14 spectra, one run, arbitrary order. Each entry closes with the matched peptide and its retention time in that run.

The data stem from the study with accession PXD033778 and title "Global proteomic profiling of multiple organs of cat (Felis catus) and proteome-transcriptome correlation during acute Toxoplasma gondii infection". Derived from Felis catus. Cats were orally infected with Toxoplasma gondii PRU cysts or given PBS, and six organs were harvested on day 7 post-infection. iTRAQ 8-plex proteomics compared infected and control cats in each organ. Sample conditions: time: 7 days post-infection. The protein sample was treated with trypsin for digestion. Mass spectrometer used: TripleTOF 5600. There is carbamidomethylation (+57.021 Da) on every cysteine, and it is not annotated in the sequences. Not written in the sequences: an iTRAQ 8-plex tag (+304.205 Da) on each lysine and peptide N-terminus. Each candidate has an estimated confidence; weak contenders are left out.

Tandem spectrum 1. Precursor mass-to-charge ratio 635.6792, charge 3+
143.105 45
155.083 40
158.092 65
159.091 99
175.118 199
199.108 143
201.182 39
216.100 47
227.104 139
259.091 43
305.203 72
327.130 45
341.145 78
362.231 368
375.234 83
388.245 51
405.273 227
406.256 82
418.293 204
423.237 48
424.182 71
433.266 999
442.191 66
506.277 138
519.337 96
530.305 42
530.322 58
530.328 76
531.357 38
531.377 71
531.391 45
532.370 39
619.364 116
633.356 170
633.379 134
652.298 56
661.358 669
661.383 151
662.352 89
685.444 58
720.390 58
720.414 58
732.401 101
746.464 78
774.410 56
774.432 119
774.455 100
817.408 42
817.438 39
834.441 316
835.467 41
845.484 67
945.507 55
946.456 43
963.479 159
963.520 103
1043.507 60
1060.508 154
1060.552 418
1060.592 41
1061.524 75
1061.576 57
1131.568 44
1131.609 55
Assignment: GAPMLAPENTLMSLR
Estimated confidence: 99%
Peak labels:
175.12 y1
375.23 y3
506.28 y4
619.36 y5
720.41 y6
834.44 y7
963.48 y8
1060.55 y9
1131.57 y10
362.23 b1
433.27 b2
530.32 b3
661.36 b4
774.46 b5
845.48 b6
158.09 y1-NH3
817.44 y7-NH3
946.46 y8-NH3
1043.51 y9-NH3
405.27 a2
199.11 int(PE-CO)
227.10 int(PE)
341.15 int(PEN)
442.19 int(PENT)
RT (min): 40.6

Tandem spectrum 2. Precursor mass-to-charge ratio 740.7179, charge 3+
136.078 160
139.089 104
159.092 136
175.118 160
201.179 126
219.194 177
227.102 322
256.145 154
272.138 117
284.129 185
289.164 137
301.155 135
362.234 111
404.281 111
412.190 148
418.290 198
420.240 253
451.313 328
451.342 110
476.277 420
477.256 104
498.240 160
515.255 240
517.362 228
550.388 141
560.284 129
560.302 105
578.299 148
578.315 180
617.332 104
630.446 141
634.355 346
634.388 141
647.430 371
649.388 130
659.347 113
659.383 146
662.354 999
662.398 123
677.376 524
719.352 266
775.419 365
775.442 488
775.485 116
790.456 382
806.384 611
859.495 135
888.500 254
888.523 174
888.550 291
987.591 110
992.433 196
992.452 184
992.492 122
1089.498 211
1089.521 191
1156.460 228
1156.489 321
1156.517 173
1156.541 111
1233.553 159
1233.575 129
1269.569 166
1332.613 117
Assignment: GNWLLVGSPWSGFPENR
Estimated confidence: 99%
Peak labels:
175.12 y1
289.16 y2
515.26 y4
719.35 y6
806.38 y7
992.45 y8
1089.52 y9
1233.58 y11
1332.61 y12
362.23 b1
476.28 b2
662.35 b3
775.44 b4
888.52 b5
987.59 b6
272.14 y2-NH3
498.24 y4-NH3
634.36 a3
159.09 W immonium
RT (min): 49.4

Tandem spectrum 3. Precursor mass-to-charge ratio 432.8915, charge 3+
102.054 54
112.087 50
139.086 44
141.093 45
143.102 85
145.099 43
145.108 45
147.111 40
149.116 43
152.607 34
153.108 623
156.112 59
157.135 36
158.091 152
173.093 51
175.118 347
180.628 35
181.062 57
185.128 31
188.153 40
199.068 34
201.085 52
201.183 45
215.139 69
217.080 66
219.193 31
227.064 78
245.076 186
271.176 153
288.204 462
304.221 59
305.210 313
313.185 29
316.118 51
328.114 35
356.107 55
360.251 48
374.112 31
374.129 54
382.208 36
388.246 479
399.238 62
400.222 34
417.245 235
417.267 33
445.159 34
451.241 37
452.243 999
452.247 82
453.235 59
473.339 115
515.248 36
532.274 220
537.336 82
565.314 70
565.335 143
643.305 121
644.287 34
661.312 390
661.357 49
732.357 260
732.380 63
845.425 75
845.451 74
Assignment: M[+15.9949]LAEDELR
Estimated confidence: 99%
Peak labels:
175.12 y1
288.20 y2
417.25 y3
532.27 y4
661.31 y5
732.36 y6
845.43 y7
452.25 b1
565.34 b2
158.09 y1-NH3
271.18 y2-NH3
399.24 y3-H2O
400.22 y3-NH3
515.25 y4-NH3
643.31 y5-H2O
644.29 y5-NH3
537.34 a2
445.16 int(AEDE)
102.05 E immonium
112.09 R-NH3 immonium
305.21 tag ion
RT (min): 24.1

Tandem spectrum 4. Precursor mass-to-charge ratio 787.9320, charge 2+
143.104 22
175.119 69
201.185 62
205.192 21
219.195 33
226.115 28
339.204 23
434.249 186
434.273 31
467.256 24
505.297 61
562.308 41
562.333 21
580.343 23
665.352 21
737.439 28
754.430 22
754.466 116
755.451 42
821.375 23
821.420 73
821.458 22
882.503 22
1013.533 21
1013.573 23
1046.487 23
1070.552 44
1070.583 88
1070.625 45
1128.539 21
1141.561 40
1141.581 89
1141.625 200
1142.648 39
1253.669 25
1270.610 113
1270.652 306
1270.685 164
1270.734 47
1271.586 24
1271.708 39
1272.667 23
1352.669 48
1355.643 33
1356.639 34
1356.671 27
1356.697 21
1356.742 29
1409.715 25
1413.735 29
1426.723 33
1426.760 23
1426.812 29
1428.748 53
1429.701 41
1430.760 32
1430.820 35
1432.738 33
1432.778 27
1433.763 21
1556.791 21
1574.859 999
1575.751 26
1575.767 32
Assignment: EAGMQPQLQIR
Estimated confidence: 99%
Peak labels:
175.12 y1
754.47 y6
882.50 y7
1013.57 y8
1070.58 y9
1141.63 y10
434.25 b1
505.30 b2
562.31 b3
821.42 b5
737.44 y6-NH3
1141.58 b8-H2O
1270.65 b9-NH3
339.20 int(PQL)
RT (min): 26.7

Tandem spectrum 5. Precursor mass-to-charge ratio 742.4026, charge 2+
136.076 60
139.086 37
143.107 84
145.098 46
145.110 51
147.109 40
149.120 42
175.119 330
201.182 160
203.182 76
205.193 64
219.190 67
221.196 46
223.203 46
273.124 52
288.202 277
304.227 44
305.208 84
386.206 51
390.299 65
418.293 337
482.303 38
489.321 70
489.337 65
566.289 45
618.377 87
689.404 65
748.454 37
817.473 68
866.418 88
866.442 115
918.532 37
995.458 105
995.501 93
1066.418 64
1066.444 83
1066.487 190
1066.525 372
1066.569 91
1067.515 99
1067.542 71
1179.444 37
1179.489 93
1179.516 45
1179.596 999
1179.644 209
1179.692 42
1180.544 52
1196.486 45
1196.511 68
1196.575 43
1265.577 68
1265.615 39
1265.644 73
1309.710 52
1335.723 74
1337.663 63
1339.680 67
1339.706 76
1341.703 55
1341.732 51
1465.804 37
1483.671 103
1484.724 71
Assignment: LAEAQTYLDR
Estimated confidence: 99%
Peak labels:
175.12 y1
566.29 y4
866.44 y7
1066.53 y9
418.29 b1
489.34 b2
618.38 b3
689.40 b4
817.47 b5
918.53 b6
1309.71 b9
273.12 y2-NH3
386.21 y3-NH3
390.30 a1
136.08 Y immonium
RT (min): 35.4

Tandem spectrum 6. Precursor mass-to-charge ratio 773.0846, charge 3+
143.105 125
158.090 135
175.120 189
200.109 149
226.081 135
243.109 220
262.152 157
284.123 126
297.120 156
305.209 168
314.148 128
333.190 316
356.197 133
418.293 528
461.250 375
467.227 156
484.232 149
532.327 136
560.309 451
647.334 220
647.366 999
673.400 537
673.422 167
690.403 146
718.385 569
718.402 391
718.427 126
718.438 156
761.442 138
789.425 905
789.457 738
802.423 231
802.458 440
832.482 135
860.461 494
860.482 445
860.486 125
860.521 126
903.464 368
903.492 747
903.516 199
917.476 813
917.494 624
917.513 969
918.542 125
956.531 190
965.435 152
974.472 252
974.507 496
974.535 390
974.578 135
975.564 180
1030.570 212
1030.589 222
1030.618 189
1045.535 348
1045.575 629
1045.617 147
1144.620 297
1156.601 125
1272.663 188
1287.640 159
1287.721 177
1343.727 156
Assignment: LNDAAAGLNQAATELVQASR
Estimated confidence: 99%
Peak labels:
175.12 y1
262.15 y2
333.19 y3
461.25 y4
560.31 y5
673.40 y6
802.46 y7
903.49 y8
974.54 y9
1045.58 y10
1287.64 y12
418.29 b1
647.37 b3
718.40 b4
789.43 b5
860.48 b6
917.49 b7
1030.59 b8
1144.62 b9
1272.66 b10
1343.73 b11
158.09 y1-NH3
956.53 y9-H2O
1156.60 y11-NH3
832.48 a6
243.11 int(NQ)
314.15 int(NQA)
RT (min): 48.5

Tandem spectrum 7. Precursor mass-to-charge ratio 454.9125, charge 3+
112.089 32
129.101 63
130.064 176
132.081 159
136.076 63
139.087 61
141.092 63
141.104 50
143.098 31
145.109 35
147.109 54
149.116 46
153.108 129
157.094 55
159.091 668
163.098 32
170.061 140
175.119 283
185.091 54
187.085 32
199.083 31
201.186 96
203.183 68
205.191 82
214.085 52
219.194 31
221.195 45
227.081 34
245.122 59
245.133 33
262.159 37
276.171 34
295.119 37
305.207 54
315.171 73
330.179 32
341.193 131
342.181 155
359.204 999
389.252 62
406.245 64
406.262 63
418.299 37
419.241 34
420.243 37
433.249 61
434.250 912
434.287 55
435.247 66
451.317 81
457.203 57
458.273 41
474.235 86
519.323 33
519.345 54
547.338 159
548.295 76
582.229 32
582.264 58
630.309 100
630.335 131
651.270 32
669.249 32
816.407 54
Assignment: EIWGVDPSR
Estimated confidence: 99%
Peak labels:
175.12 y1
359.20 y3
474.24 y4
630.31 y6
816.41 y7
434.25 b1
547.34 b2
245.12 y2-NH3
341.19 y3-H2O
342.18 y3-NH3
457.20 y4-NH3
406.26 a1
519.35 a2
185.09 int(PS)
159.09 W immonium
RT (min): 29.9

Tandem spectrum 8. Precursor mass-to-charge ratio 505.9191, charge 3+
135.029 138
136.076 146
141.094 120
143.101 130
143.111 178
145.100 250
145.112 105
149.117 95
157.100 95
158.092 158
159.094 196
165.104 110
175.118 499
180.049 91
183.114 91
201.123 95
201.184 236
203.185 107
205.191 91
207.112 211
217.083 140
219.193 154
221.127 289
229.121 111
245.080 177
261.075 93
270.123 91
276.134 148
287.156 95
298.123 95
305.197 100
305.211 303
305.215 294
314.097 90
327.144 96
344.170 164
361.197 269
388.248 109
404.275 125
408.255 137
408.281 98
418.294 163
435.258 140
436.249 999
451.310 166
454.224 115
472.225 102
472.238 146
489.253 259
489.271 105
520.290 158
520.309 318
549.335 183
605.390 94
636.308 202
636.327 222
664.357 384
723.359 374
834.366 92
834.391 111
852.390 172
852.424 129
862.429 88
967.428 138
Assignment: MLDESFQWR
Estimated confidence: 99%
Peak labels:
175.12 y1
361.20 y2
489.25 y3
636.33 y4
723.36 y5
852.39 y6
967.43 y7
436.25 b1
549.34 b2
664.36 b3
158.09 y1-NH3
344.17 y2-NH3
472.23 y3-NH3
834.39 y6-H2O
862.43 b5-H2O
408.26 a1
159.09 W immonium
305.21 tag ion
RT (min): 39.6

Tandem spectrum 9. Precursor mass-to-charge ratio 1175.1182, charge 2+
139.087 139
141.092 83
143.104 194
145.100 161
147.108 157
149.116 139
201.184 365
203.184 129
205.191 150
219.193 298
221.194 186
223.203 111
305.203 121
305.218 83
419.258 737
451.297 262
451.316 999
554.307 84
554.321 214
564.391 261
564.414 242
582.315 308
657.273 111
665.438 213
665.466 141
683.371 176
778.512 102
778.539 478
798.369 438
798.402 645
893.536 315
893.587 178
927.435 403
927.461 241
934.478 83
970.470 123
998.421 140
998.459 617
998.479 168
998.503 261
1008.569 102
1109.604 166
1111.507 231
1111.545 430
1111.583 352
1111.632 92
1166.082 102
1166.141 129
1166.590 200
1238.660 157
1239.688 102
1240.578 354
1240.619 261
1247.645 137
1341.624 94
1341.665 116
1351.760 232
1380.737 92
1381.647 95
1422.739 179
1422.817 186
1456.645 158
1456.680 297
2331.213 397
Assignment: NYTDEAIETDDLTIK
Estimated confidence: 99%
Peak labels:
451.32 y1
564.39 y2
665.44 y3
778.54 y4
1008.57 y6
1238.66 y8
1351.76 y9
1422.82 y10
419.26 b1
582.32 b2
683.37 b3
798.40 b4
927.44 b5
998.48 b6
1111.55 b7
1240.62 b8
1341.67 b9
1456.68 b10
554.32 a2
1166.59 precursor-NH3 2+
RT (min): 33.3

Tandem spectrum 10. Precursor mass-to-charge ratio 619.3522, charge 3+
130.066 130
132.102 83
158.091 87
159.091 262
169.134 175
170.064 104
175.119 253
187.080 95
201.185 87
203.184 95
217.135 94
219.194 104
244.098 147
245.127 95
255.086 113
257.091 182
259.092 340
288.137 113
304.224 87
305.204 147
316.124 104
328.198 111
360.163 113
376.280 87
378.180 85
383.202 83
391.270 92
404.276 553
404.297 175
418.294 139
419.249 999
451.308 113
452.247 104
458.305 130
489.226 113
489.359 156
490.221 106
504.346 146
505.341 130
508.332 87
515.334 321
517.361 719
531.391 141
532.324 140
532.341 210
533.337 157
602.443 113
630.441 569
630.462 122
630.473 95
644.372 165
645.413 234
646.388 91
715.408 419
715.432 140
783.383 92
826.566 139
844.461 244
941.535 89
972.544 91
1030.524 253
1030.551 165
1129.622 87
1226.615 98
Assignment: VLLPVWEAEGLGLR
Estimated confidence: 90%
Peak labels:
175.12 y1
458.31 y4
515.33 y5
644.37 y6
715.41 y7
844.46 y8
1030.52 y9
1129.62 y10
404.28 b1
517.36 b2
630.44 b3
826.57 b5
158.09 y1-NH3
328.20 y3-NH3
376.28 a1
602.44 a3
159.09 W immonium
RT (min): 51.6

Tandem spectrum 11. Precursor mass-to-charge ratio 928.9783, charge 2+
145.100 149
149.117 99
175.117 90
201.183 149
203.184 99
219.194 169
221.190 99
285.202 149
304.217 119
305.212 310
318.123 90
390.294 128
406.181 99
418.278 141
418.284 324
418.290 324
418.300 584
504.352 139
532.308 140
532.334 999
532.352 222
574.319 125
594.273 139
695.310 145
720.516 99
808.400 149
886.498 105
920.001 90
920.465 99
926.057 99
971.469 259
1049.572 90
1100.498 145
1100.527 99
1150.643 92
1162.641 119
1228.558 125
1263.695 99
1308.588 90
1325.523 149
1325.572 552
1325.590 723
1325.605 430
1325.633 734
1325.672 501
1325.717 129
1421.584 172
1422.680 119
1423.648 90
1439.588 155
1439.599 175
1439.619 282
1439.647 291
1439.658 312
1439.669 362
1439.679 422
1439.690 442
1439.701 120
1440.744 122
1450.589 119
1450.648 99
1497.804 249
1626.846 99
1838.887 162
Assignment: LNPQEYLTSTACR
Estimated confidence: 99%
Peak labels:
175.12 y1
406.18 y3
594.27 y5
695.31 y6
808.40 y7
971.47 y8
1100.50 y9
1228.56 y10
1325.61 y11
1439.66 y12
418.30 b1
532.33 b2
886.50 b5
1049.57 b6
1162.64 b7
1263.70 b8
318.12 y2-NH3
1308.59 y11-NH3
390.29 a1
504.35 a2
920.47 precursor-NH3 2+
305.21 tag ion
RT (min): 33.6

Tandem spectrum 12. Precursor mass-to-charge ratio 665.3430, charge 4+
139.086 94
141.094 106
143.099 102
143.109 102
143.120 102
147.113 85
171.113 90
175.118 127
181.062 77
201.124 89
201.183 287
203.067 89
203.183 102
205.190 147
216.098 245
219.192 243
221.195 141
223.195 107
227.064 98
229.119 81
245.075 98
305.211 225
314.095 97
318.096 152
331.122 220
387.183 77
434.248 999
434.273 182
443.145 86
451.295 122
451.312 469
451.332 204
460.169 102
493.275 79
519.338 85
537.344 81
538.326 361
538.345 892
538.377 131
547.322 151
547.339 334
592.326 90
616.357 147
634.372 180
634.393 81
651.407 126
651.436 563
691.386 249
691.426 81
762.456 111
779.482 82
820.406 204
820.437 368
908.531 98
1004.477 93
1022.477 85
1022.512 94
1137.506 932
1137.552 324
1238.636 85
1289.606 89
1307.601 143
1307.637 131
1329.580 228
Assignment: ELSGESDDLGISQDEQLSK
Estimated confidence: 99%
Peak labels:
451.31 y1
538.35 y2
651.44 y3
779.48 y4
908.53 y5
1238.64 y8
434.25 b1
547.34 b2
634.37 b3
691.39 b4
820.44 b5
1022.48 b7
1137.51 b8
1307.64 b10
634.39 y3-NH3
762.46 y4-NH3
616.36 b3-H2O
1004.48 b7-H2O
1289.61 b10-H2O
519.34 a2
171.11 int(LG)
216.10 int(SQ)
227.06 int(DE-H2O)
245.08 int(DE)
331.12 int(SQD)
387.18 int(LSGE)
305.21 tag ion
RT (min): 31.4

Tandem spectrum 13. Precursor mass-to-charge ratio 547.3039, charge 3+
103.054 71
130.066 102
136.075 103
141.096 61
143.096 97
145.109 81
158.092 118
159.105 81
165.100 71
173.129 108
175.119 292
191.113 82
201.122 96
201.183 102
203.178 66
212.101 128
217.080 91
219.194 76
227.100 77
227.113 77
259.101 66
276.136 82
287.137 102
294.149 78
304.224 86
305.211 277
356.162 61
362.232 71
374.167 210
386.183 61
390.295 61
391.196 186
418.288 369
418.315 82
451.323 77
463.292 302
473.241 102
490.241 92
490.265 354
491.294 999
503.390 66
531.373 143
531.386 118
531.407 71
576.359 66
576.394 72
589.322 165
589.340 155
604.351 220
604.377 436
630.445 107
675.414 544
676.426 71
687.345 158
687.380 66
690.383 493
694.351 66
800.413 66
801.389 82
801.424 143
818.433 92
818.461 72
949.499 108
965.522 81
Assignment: WLAFQTVVSER
Estimated confidence: 99%
Peak labels:
175.12 y1
391.20 y3
490.27 y4
589.32 y5
690.38 y6
818.43 y7
965.52 y8
491.29 b1
604.38 b2
675.41 b3
158.09 y1-NH3
287.14 y2-NH3
374.17 y3-NH3
473.24 y4-NH3
800.41 y7-H2O
801.42 y7-NH3
463.29 a1
173.13 int(TV-CO)
201.12 int(TV)
276.14 int(FQ)
305.21 tag ion
RT (min): 46.8

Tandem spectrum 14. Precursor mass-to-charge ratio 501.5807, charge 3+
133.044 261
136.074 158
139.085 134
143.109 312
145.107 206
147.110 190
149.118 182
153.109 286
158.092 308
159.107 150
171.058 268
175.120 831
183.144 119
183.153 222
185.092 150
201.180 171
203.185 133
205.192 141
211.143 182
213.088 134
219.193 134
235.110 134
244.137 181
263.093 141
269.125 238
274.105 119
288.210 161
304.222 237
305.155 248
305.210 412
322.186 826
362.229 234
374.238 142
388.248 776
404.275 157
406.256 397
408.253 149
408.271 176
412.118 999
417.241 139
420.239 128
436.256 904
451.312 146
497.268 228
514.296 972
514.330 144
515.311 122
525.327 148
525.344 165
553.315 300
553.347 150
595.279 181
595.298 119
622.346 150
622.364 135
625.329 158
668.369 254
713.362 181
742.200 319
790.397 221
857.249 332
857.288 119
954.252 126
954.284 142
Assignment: TFCFEPLER
Estimated confidence: 99%
Peak labels:
175.12 y1
417.24 y3
514.30 y4
790.40 y6
406.26 b1
553.32 b2
713.36 b3
158.09 y1-NH3
497.27 y4-NH3
625.33 y5-H2O
525.33 a2
133.04 C(cam) immonium
305.21 tag ion
RT (min): 36.2